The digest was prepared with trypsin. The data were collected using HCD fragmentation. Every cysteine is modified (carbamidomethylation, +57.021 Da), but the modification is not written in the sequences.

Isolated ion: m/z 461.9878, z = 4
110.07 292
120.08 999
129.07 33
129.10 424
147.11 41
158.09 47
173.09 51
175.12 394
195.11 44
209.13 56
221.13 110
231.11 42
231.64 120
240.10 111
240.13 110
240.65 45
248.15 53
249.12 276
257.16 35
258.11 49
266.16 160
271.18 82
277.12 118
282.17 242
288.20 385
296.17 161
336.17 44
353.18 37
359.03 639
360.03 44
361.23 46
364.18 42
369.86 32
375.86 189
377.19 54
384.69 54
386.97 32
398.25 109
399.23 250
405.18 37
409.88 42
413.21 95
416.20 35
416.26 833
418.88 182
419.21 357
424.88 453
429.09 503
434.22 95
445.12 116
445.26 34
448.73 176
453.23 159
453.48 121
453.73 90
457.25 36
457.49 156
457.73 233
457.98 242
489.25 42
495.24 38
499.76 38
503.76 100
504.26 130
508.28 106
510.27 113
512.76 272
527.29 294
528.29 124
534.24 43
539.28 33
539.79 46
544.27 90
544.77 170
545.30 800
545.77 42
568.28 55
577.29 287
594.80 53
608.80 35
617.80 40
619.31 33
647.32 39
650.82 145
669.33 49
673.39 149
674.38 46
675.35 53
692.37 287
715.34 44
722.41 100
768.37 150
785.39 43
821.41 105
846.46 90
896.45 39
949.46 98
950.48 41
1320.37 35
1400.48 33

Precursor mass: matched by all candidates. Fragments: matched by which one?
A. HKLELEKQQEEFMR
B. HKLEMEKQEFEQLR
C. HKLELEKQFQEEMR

Selected: B, HKLEMEKQEFEQLR.

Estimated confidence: 99%
Peak labels: 110.07 -> immonium H | 120.08 -> immonium F | 158.09 -> y_1-NH3 | 175.12 -> y_1 | 240.10 -> internal-QE-H2O | 248.15 -> b_2-H2O | 249.12 -> internal-EF-CO | 257.16 -> internal-KQ | 258.11 -> internal-QE | 266.16 -> b_2 | 271.18 -> y_2-NH3 | 277.12 -> internal-EF | 288.20 -> y_2 | 361.23 -> b_3-H2O | 384.69 -> b_6++ | 398.25 -> y_3-H2O | 399.23 -> y_3-NH3 | 416.26 -> y_3 | 434.22 -> b_10+++ | 448.73 -> b_7++ | 457.49 -> parent-H2O++++ | 457.73 -> parent-NH3++++ | 457.98 -> parent-NH3++++ M+1 | 503.76 -> b_8-H2O++ | 504.26 -> b_8-NH3++ | 508.28 -> b_4 | 512.76 -> b_8++ | 527.29 -> y_4-H2O | 539.28 -> y_8++ | 545.30 -> y_4 | 568.28 -> b_9-H2O++ | 577.29 -> b_9++ | 594.80 -> y_9-H2O++ | 650.82 -> b_10++ | 669.33 -> y_10++ | 675.35 -> y_5-NH3 | 692.37 -> y_5 | 715.34 -> b_11++ | 768.37 -> b_6 | 821.41 -> y_6 | 949.46 -> y_7